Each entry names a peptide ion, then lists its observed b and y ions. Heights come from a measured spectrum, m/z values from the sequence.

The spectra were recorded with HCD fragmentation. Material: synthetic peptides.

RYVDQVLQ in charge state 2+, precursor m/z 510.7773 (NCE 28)
```text
147.076 / 69 y1
260.160 / 35 y2
331.666 / 6 b5^2+
381.201 / 4 b6^2+
419.240 / 3 b3
534.267 / 14 b4
662.326 / 53 b5
761.394 / 100 b6
874.478 / 83 b7
```

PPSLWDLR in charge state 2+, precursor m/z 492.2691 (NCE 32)
```text
175.119 / 8 y1
195.113 / 5 b2
282.145 / 4 b3
288.203 / 100 y2
395.229 / 4 b4
403.230 / 5 y3
443.743 / 39 y7^2+
581.308 / 2 b5
589.309 / 16 y4
696.335 / 37 b6
702.393 / 15 y5
789.425 / 41 y6
886.478 / 75 y7
```

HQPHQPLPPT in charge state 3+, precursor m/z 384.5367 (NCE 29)
```text
120.066 / 6 y1
217.118 / 26 y2
250.622 / 6 b4^2+
266.125 / 22 b2
314.171 / 11 y3
314.651 / 100 b5^2+
363.178 / 58 b3
419.720 / 77 b7^2+
468.246 / 4 b8^2+
500.236 / 18 b4
628.295 / 18 b5
838.432 / 4 b7
```

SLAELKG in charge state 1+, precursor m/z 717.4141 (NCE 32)
```text
201.123 / 42 b2
204.134 / 48 y2
272.160 / 59 b3
317.218 / 36 y3
401.203 / 100 b4
446.261 / 10 y4
514.287 / 16 b5
517.298 / 15 y5
630.382 / 1 y6
642.382 / 2 b6
```

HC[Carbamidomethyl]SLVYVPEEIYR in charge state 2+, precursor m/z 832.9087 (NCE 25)
```text
175.119 / 5 y1
298.097 / 100 b2
338.182 / 3 y2
385.129 / 15 b3
451.266 / 6 y3
498.213 / 25 b4
580.309 / 7 y4
597.281 / 55 b5
709.352 / 1 y5
760.345 / 26 b6
764.379 / 6 y12^2+
806.404 / 94 y6
859.413 / 48 b7
905.473 / 38 y7
1068.536 / 79 y8
1085.508 / 2 b9
1167.604 / 36 y9
1214.551 / 2 b10
1280.688 / 17 y10
1327.635 / 1 b11
1367.721 / 73 y11
1490.698 / 1 b12
1527.751 / 23 y12
```

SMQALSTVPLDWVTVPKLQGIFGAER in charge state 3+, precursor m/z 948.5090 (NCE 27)
```text
175.119 / 3 y1
219.080 / 9 b2
347.138 / 31 b3
418.175 / 50 b4
432.220 / 1 y4
531.260 / 19 b5
579.289 / 2 y5
608.346 / 8 y11^2+
618.292 / 6 b6
708.404 / 2 y13^2+
719.339 / 1 b7
749.394 / 3 y7
757.938 / 1 y14^2+
818.408 / 2 b8
850.978 / 11 y15^2+
877.453 / 3 y8
908.491 / 3 y16^2+
990.537 / 2 y9
1013.560 / 100 y18^2+
1063.094 / 20 y19^2+
1113.618 / 27 y20^2+
1157.134 / 62 y21^2+
1213.676 / 22 y22^2+
1215.684 / 43 y11
1249.194 / 12 y23^2+
1313.224 / 1 y24^2+
1314.753 / 5 y12
1415.801 / 11 y13
1514.869 / 3 y14
1700.948 / 2 y15
```

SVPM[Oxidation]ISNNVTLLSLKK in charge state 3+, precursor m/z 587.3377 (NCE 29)
```text
147.113 / 10 y1
187.108 / 21 b2
275.208 / 5 y2
351.250 / 2 y6^2+
388.292 / 3 y3
401.773 / 8 y7^2+
451.308 / 2 y8^2+
475.324 / 16 y4
588.408 / 23 y5
608.867 / 4 y11^2+
665.409 / 9 y12^2+
701.492 / 21 y6
738.926 / 10 y13^2+
787.453 / 100 y14^2+
802.540 / 63 y7
901.608 / 4 y8
1015.651 / 1 y9
1129.694 / 2 y10
1216.726 / 6 y11
1329.810 / 5 y12
```

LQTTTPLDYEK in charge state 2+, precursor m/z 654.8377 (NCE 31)
```text
147.113 / 45 y1
242.150 / 78 b2
276.155 / 8 y2
343.198 / 14 b3
382.695 / 10 y6^2+
433.219 / 3 y7^2+
439.219 / 23 y3
554.246 / 18 y4
667.330 / 8 y5
764.383 / 100 y6
865.430 / 29 y7
966.478 / 26 y8
1067.526 / 81 y9
```

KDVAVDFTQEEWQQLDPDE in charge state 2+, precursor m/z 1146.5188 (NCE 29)
```text
244.129 / 3 b2
263.087 / 9 y2
343.198 / 6 b3
360.140 / 100 y3
414.235 / 5 b4
475.167 / 25 y4
513.303 / 16 b5
588.251 / 3 y5
628.330 / 8 b6
716.310 / 4 y6
775.398 / 6 b7
844.368 / 3 y7
852.897 / 5 b14^2+
876.446 / 4 b8
909.439 / 3 b15^2+
1004.505 / 7 b9
1133.547 / 6 b10
1262.590 / 9 b11
1448.669 / 2 b12
```